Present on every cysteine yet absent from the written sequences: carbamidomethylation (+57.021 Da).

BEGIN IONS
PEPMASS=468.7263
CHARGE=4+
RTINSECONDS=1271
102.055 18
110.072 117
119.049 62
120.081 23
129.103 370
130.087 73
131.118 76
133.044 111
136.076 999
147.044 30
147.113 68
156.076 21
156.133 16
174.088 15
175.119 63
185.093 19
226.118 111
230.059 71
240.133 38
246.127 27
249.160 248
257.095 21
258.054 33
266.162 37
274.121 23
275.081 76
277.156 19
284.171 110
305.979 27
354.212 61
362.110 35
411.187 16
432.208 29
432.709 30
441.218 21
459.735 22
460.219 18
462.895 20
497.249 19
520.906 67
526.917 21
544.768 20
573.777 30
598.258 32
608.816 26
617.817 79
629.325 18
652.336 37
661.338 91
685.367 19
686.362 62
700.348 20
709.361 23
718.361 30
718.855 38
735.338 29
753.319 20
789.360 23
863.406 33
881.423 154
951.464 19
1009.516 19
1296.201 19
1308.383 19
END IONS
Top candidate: YLCNSPQKPNDRDHK
Estimated confidence: secure
Also possible: none close
Elemental formula: C78H122N26O26S
Monoisotopic mass: 1870.8744 Da
Precursor error: +0.9 ppm
Share of listed intensity explained: 74%
Bond coverage: 9 of 14
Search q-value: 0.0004
Species: Homo sapiens
Precursor neutral mass: 1870.876 Da
Interpreted peaks: immonium H = 110.072, y1-H2O = 129.103, y1-NH3 = 130.087, immonium C(cam) = 133.044, immonium Y = 136.076, y1 = 147.113, int SP = 185.093, int PQ = 226.118, int LC-CO = 246.127, a2 = 249.160, y2-H2O = 266.162, int LC = 274.121, int CN = 275.081, b2 = 277.156, y2 = 284.171, y7-H2O++ = 432.208, y7-NH3++ = 432.709, y7++ = 441.218, b9++ = 544.768, int PNDRD = 598.258, y10-H2O++ = 608.816, y10++ = 617.817, y11-H2O++ = 652.336, y11++ = 661.338, y12-H2O++ = 709.361, y12++ = 718.361, y13-H2O++ = 789.360, b14++ = 863.406, y7 = 881.423, y8 = 1009.516

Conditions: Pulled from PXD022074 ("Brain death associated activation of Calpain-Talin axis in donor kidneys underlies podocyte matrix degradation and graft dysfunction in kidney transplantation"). The sample material stems from Homo sapiens. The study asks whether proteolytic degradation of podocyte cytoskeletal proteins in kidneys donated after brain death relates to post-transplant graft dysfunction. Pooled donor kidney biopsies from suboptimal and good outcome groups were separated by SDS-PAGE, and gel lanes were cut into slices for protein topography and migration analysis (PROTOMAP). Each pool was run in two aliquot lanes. Experimental condition: run type: fraction series; material: kidney cortex biopsy, pooled; fraction: gel slice 06. The peptides result from digestion with trypsin. These spectra were measured on Q Exactive HF.